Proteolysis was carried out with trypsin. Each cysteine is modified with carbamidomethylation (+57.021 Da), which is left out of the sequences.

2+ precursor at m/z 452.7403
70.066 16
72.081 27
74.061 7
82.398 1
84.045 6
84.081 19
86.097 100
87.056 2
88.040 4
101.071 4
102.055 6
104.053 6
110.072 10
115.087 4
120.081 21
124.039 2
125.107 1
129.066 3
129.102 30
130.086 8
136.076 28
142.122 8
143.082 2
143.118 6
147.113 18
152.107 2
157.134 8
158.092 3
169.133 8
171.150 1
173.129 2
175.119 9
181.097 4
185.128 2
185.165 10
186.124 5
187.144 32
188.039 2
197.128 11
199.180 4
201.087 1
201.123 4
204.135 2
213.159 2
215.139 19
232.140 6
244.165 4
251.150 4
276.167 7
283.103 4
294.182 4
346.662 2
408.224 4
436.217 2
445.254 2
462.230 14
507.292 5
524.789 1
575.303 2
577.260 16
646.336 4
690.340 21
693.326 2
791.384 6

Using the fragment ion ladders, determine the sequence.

Precursor record: m/z 452.7403 | charge 2+ | neutral mass 903.466 Da.

Stepping through the y ions from the C-terminus, beginning from water plus a proton (19.018):
y1 175.119: +156.101 = R
y2 232.140: +57.021 = G
y4 462.230: +230.090 = a gap (could be E + T, or M + V, in either order)
y5 577.260: +115.030 = D
y6 690.340: +113.080 = L/I
y7 791.384: +101.044 = T
Difference between MH+ and the last y ion: 113.09 = L/I

Sequence with mass gaps: LTLD[230.090]GR. L = Leu or Ile.

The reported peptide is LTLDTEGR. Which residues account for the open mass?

Gap 230.090 -> TE (230.090)
The peptide's calculated mass is 903.466 Da.

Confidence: 0.99
Ions assigned:
74.061,imm T
84.045,imm E-H2O
86.097,imm L/I
88.040,imm D
102.055,imm E
158.092,y1-NH3
175.119,y1
187.144,a2
197.128,b2-H2O
215.139,b2
232.140,y2
462.230,y4
577.260,y5
690.340,y6
791.384,y7